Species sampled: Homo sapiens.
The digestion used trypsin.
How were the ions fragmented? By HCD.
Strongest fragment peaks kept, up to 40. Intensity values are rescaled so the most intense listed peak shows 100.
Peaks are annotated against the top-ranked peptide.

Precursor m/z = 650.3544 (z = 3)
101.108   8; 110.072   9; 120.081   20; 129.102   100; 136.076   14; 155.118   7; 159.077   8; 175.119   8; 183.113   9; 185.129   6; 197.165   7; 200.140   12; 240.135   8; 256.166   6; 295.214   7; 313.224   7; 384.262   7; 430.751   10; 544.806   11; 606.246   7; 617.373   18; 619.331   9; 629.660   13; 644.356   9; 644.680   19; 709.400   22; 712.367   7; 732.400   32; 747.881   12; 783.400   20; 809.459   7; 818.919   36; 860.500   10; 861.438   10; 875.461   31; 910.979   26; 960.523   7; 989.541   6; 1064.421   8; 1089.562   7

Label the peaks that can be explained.
617.373	y5
732.400	y6
860.500	y7
430.751	y7(2+)
989.541	y8
544.806	y9(2+)
712.367	y12(2+)
747.881	y13(2+)
783.400	y14(2+)
818.919	y15(2+)
875.461	y16(2+)
910.979	y17(2+)
200.140	b2
313.224	b3
384.262	b4
960.523	b10
1089.562	b11
129.102	y1-H2O
183.113	b2-NH3
295.214	b3-H2O
101.108	a1
644.356	precursor-H2O(3+)
644.680	precursor-NH3(3+)
185.129	internal-AL
256.166	internal-ALA
136.076	imm(Y)

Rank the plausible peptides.
KALAAAGYDVEKN(+0.98)NSRIK
Match confidence: firm
Also possible: n/a

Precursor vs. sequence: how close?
+1.8 ppm, based on a calculated m/z of 650.3532.

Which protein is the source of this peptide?
Histone H1.4 (H1-4, P10412), residues 64 to 81; number of other genes with the same peptide: 4.

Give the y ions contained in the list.
y5, y6, y7, y8, y9, y12, y13, y14, y15, y16 and y17.

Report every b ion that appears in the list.
b2, b3, b4, b10 and b11.